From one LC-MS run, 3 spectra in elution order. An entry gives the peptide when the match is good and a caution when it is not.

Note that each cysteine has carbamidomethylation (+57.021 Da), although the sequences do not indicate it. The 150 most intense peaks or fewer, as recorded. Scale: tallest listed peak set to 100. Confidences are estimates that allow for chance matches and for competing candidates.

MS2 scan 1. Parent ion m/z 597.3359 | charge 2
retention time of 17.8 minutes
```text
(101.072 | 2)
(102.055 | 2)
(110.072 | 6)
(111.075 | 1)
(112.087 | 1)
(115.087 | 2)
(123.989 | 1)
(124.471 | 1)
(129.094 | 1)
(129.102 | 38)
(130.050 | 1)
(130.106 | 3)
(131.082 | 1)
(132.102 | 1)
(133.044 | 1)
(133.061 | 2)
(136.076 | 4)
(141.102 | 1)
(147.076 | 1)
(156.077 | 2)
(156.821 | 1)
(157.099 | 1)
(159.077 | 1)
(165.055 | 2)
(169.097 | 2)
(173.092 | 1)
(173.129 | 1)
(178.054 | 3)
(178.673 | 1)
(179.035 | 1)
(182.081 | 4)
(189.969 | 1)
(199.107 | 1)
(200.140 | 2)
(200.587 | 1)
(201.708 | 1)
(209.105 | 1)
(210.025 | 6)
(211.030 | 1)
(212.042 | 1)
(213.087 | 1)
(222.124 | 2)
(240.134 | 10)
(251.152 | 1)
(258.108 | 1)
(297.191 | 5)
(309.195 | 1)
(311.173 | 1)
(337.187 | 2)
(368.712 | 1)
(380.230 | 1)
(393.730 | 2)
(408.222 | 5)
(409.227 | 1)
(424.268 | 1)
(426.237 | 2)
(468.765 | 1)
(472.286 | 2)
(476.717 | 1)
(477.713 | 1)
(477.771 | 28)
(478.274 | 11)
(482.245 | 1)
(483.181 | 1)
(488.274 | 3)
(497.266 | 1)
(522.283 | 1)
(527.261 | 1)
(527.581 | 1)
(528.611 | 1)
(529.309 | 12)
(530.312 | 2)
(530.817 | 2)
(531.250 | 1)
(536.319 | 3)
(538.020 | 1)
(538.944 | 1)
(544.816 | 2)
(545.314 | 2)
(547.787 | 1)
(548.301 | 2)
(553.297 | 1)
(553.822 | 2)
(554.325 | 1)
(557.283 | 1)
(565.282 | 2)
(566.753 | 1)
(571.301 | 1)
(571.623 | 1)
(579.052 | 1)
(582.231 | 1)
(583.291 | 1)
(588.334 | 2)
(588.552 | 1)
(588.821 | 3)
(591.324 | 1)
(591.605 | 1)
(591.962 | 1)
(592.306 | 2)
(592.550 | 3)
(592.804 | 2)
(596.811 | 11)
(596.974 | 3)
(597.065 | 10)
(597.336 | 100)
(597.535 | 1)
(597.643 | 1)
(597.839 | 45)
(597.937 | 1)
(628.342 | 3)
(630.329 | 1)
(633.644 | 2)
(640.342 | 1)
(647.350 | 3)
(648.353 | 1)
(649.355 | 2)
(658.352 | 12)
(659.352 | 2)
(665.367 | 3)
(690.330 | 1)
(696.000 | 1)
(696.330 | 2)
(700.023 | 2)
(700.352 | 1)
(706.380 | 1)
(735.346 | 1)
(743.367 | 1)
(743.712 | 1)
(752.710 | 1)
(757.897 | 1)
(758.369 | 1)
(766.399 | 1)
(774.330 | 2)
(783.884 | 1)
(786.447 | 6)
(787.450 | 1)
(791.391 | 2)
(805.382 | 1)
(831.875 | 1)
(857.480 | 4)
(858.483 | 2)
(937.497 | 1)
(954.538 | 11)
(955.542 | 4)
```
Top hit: unassigned

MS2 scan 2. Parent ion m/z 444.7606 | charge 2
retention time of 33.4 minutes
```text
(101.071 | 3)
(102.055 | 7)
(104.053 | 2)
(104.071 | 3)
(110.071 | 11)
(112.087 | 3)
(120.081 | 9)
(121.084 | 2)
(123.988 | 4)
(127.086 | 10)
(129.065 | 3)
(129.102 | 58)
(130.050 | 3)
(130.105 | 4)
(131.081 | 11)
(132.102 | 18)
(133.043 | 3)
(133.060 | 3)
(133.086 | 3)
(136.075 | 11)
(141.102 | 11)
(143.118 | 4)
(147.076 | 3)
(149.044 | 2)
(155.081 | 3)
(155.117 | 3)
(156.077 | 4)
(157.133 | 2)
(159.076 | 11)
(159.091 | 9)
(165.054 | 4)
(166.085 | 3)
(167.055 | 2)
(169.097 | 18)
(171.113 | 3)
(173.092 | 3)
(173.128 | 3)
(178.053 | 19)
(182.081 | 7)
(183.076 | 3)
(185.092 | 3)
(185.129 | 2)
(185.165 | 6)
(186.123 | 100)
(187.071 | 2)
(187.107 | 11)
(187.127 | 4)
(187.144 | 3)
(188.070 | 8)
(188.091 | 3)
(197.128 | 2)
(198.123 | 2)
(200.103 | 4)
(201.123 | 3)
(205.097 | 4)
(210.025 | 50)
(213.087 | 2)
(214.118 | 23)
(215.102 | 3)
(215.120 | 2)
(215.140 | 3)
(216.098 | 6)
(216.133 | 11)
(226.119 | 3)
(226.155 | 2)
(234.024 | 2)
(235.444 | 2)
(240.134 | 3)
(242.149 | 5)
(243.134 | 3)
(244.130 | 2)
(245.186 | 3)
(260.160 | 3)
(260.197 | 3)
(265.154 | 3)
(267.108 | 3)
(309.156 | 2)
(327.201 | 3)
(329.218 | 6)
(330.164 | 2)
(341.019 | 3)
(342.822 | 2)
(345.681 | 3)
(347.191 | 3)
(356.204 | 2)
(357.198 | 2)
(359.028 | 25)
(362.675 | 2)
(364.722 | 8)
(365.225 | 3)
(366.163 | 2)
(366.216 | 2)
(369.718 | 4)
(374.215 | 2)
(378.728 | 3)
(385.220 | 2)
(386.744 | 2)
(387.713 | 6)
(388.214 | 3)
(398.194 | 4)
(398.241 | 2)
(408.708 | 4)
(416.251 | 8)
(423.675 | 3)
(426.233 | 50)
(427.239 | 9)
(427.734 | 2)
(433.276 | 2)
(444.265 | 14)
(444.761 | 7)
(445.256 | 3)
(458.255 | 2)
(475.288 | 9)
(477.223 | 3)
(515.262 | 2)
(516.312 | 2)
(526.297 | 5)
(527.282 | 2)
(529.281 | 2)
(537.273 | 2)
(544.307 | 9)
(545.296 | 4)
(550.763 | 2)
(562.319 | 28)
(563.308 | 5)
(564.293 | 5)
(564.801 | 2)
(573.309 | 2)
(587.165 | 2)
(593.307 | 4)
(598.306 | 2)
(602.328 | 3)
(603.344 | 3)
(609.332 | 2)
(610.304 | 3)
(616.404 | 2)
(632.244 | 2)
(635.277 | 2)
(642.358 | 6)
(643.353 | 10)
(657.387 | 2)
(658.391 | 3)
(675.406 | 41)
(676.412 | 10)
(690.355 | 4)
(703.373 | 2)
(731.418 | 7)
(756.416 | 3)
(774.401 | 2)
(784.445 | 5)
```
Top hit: NVISKSQL (confidence 98%)
Elemental formula: C38H69N11O13
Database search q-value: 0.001
Residues whose order the peaks leave open: N1-V2
Identified fragments:
101.071	immonium Q
132.102	y1
186.123	a2
187.127	a2 M+1
214.118	b2
215.120	b2 M+1
242.149	y2-H2O
243.134	y2-NH3
260.160	y2
327.201	b3
329.218	internal-ISK
330.164	y3-NH3
347.191	y3
378.728	y7-H2O^2
416.251	internal-ISKS
444.761	prec^2
458.255	y4-NH3
475.288	y4
544.307	y5-H2O
545.296	y5-NH3
562.319	y5
657.387	y6-H2O
675.406	y6
676.412	y6 M+1

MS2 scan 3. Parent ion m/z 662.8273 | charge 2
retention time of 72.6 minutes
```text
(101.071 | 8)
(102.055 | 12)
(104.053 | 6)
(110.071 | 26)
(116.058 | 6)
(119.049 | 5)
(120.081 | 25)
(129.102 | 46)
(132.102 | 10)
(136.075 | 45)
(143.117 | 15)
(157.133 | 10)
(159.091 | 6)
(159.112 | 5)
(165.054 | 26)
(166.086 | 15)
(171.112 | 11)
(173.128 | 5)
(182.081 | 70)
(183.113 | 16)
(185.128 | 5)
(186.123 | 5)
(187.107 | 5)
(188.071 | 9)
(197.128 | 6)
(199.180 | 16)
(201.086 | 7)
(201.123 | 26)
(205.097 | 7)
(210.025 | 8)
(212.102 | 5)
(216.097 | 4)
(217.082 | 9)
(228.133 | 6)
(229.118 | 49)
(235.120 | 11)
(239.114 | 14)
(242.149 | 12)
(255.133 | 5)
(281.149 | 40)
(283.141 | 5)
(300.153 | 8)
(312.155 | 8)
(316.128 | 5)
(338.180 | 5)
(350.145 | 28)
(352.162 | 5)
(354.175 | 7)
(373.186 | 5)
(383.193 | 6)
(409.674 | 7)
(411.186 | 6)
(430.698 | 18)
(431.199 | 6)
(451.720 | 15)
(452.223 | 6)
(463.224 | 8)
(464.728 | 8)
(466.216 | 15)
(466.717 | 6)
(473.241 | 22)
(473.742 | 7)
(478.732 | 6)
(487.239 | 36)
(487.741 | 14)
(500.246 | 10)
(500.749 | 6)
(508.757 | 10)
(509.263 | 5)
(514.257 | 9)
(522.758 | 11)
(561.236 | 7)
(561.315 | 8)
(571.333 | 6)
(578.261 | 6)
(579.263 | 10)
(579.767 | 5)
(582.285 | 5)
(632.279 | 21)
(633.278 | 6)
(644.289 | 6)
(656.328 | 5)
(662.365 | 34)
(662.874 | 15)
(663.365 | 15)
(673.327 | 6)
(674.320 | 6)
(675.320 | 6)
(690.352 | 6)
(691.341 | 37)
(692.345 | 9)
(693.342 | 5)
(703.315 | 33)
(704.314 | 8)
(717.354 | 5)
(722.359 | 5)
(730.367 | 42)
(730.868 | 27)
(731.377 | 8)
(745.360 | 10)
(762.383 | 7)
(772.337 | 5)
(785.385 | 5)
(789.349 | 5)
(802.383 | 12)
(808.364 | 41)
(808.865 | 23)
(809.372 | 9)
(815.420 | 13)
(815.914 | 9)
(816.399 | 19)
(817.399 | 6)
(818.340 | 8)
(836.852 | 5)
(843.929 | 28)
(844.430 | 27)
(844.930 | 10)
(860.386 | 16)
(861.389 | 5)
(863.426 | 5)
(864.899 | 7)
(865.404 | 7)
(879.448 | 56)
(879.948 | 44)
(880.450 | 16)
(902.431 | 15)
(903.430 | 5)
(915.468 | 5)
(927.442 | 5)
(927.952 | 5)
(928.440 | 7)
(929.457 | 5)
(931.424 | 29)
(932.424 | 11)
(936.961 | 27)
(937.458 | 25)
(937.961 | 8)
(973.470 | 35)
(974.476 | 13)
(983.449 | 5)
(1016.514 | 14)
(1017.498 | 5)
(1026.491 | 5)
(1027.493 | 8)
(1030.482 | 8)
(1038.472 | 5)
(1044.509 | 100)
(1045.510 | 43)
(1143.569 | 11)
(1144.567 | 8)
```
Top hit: LDIPHDPNAAVY (confidence 95%)
Elemental formula: C60H89N15O19
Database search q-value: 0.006
Residues whose order the peaks leave open: L1-D2, P4-D6, P7-N8
Identified fragments:
110.071	immonium H
136.075	immonium Y
182.081	y1
201.123	a2
229.118	b2
242.149	internal-AAV
281.149	y2
283.141	internal-PNA
350.145	internal-PHD
354.175	internal-PNAA
451.720	b8^2
452.223	b8^2 M+1
487.239	b9^2
487.741	b9^2 M+1
522.758	b10^2
561.236	internal-PHDPN
632.279	internal-PHDPNA
633.278	internal-PHDPNA M+1
673.327	b6-H2O
691.341	b6
692.345	b6 M+1
693.342	b6 M+2
902.431	b8
903.430	b8 M+1
973.470	b9
974.476	b9 M+1
983.449	y9
1016.514	a10
1026.491	b10-H2O
1044.509	b10
1045.510	b10 M+1
1143.569	b11
1144.567	b11 M+1

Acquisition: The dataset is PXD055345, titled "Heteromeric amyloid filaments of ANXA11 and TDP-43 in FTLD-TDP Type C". Material from Homo sapiens was analysed. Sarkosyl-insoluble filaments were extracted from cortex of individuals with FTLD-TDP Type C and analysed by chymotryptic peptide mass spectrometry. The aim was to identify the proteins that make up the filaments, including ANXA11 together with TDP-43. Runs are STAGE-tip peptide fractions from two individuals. Sample details: material: prefrontal cortex, sarkosyl-insoluble filament extract; clinical group: FTLD-TDP type C; extract: sarkosyl-insoluble, chymotrypsin digest; fraction: 1. Protein cleavage by chymotrypsin. Instrument used: Q Exactive Plus. Fragmentation used: HCD.